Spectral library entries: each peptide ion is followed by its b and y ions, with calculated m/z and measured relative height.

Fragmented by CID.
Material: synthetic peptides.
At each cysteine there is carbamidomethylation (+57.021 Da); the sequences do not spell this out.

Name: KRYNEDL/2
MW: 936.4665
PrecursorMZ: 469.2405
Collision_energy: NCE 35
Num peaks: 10
247.129 70 y(2)+
285.203 30 b(2)+
346.180 50 b(5)++
403.693 999 b(6)++
448.267 10 b(3)+
562.310 30 b(4)+
653.278 20 y(5)+
691.352 100 b(5)+
806.379 50 b(6)+
809.379 40 y(6)+

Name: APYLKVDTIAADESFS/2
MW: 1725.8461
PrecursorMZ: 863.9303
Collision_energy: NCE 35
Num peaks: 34
253.118 20 y(2)+
332.160 60 b(3)+
340.150 30 y(3)+
444.745 10 b(8)++
445.245 60 b(4)+
469.193 30 y(4)+
536.805 10 b(10)++
573.340 80 b(5)+
584.220 90 y(5)+
629.838 110 b(12)++
655.257 100 y(6)+
672.408 150 b(6)+
694.359 110 b(13)++
698.354 20 y(13)++
726.294 460 y(7)+
737.875 190 b(14)++
779.885 70 y(14)++
787.435 180 b(7)+
811.409 160 b(15)++
828.412 90 y(15)++
839.378 90 y(8)+
888.483 120 b(8)+
940.426 90 y(9)+
1001.567 999 b(9)+
1055.453 50 y(10)+
1072.604 390 b(10)+
1143.641 440 b(11)+
1154.521 50 y(11)+
1258.668 170 b(12)+
1282.616 100 y(12)+
1387.710 150 b(13)+
1395.700 50 y(13)+
1474.742 110 b(14)+
1558.764 20 y(14)+

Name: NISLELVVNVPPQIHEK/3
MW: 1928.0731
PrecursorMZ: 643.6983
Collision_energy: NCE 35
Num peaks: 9
228.134 30 b(2)+
424.735 40 y(7)++
580.825 20 y(10)++
630.359 20 y(11)++
686.901 20 y(12)++
751.410 70 y(6)+
807.964 80 y(14)++
848.462 40 y(7)+
851.480 999 y(15)++

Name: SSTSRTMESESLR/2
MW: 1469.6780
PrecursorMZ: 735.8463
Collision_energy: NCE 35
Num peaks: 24
288.203 49 y(2)+
310.654 25 b(6)++
375.235 456 y(3)+
376.174 111 b(7)++
484.211 25 b(9)++
504.278 86 y(4)+
519.252 173 b(5)+
548.732 25 b(10)++
554.774 49 y(9)++
591.310 999 y(5)+
592.248 382 b(11)++
598.290 99 y(10)++
620.300 62 b(6)+
648.790 86 b(12)++
692.330 123 y(12)++
720.352 444 y(6)+
751.340 111 b(7)+
851.393 296 y(7)+
880.383 888 b(8)+
952.440 679 y(8)+
967.415 74 b(9)+
1096.458 604 b(10)+
1183.490 234 b(11)+
1296.574 370 b(12)+

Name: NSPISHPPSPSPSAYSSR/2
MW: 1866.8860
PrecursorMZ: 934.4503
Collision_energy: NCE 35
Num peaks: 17
568.273 10 y(11)++
616.799 110 y(12)++
636.310 90 b(6)+
685.328 40 y(13)++
728.844 20 y(14)++
733.363 30 b(7)+
767.368 40 y(7)+
833.913 180 y(16)++
854.400 10 y(8)+
877.429 30 y(17)++
917.448 80 b(9)+
951.453 80 y(9)+
1038.485 30 y(10)+
1135.538 130 y(11)+
1232.591 999 y(12)+
1369.650 40 y(13)+
1456.682 20 y(14)+

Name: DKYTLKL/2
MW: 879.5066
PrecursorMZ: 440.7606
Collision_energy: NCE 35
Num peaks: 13
132.102 59 y(1)+
244.129 202 b(2)+
260.197 178 y(2)+
311.166 12 b(5)++
373.281 107 y(3)+
375.213 202 b(6)++
383.247 904 y(6)++
407.193 155 b(3)+
474.329 333 y(4)+
508.240 71 b(4)+
621.324 678 b(5)+
637.392 999 y(5)+
749.419 285 b(6)+

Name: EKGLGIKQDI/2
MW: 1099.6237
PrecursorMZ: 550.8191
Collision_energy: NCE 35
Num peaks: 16
247.129 91 y(2)+
258.145 91 b(2)+
375.187 91 y(3)+
428.250 91 b(4)+
485.272 999 b(5)+
486.298 318 y(9)++
503.282 500 y(4)+
598.356 91 b(6)+
616.366 91 y(5)+
673.388 409 y(6)+
726.451 91 b(7)+
786.472 91 y(7)+
843.493 500 y(8)+
854.509 91 b(8)+
969.536 45 b(9)+
971.588 91 y(9)+

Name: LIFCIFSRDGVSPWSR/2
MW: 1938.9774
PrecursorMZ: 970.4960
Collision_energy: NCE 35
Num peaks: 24
534.274 20 b(4)+
545.283 120 y(4)+
605.308 10 b(10)++
632.315 110 y(5)+
647.359 30 b(5)+
703.862 40 y(12)++
731.383 20 y(6)+
783.878 40 y(13)++
788.405 999 y(7)+
794.427 20 b(6)+
839.924 40 b(14)++
857.412 50 y(14)++
881.459 20 b(7)+
883.440 30 b(15)++
903.432 120 y(8)+
913.954 90 y(15)++
1037.560 70 b(8)+
1146.565 20 y(10)+
1152.587 889 b(9)+
1209.609 30 b(10)+
1308.677 150 b(11)+
1395.709 120 b(12)+
1678.841 30 b(14)+
1765.873 50 b(15)+

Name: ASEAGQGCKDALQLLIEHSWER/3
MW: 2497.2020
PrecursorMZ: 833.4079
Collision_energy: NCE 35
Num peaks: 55
288.119 50 b(3)+
304.162 30 y(2)+
357.670 90 y(5)++
359.156 70 b(4)+
416.178 40 b(5)+
422.191 40 y(6)++
445.195 60 b(9)++
478.733 70 y(7)++
490.241 120 y(3)+
502.709 70 b(10)++
535.275 120 y(8)++
538.227 60 b(11)++
544.236 80 b(6)+
577.273 380 y(4)+
591.817 100 y(9)++
594.769 120 b(12)++
601.258 70 b(7)+
655.846 140 y(10)++
658.799 290 b(13)++
712.388 230 y(11)++
714.332 819 y(5)+
715.341 470 b(14)++
747.907 300 y(12)++
761.288 150 b(8)+
771.883 310 b(15)++
805.420 779 y(13)++
843.374 539 y(6)+
869.468 140 y(14)++
889.383 100 b(9)+
892.946 130 b(17)++
949.483 160 y(15)++
956.458 999 y(7)+
961.475 240 b(18)++
977.994 440 y(16)++
1004.410 180 b(10)+
1004.991 250 b(19)++
1042.023 100 y(17)++
1069.542 639 y(8)+
1070.534 819 y(18)++
1075.447 160 b(11)+
1098.031 130 b(20)++
1106.052 160 y(19)++
1162.552 250 b(21)++
1170.574 110 y(20)++
1182.627 270 y(9)+
1188.531 160 b(12)+
1214.090 30 y(21)++
1310.685 100 y(10)+
1316.590 80 b(13)+
1423.769 60 y(11)+
1429.674 50 b(14)+
1494.806 30 y(12)+
1542.758 40 b(15)+
1655.842 20 b(16)+
1784.885 40 b(17)+